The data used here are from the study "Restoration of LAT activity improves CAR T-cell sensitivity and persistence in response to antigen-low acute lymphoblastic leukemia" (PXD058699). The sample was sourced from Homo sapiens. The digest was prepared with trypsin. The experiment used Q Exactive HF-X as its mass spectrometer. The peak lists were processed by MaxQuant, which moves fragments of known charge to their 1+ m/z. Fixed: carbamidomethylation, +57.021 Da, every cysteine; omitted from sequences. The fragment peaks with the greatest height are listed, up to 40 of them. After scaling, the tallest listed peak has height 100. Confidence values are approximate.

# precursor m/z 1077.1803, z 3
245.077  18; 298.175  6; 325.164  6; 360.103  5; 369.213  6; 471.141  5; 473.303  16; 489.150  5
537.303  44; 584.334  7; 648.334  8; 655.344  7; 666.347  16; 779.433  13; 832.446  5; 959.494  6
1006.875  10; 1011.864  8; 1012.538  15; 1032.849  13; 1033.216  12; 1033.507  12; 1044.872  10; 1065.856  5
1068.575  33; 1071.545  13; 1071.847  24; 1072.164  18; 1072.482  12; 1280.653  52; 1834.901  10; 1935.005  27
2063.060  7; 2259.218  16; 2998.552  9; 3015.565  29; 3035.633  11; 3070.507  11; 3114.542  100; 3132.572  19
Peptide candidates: {"QGRPS(+79.97)PTS(+79.97)PVKPSSPASKPDGPAELPLTDR": "about even", "QGRPS(+79.97)PT(+79.97)SPVKPSSPASKPDGPAELPLTDR": "less likely", "QGRPSPT(+79.97)S(+79.97)PVKPSSPASKPDGPAELPLTDR": "less likely"}
Positional isomers that this scan does not fully resolve.
Fragment ions under the best match: b(3)-NH3 (325.164) | y(16)++ (832.446) | y(19)-NH3++ (959.494) | y(10) (1068.575) | b(20)-H2O++ (1072.482) | y(12) (1280.653) | y(19) (1935.005) | y(20) (2063.060) | y(22) (2259.218)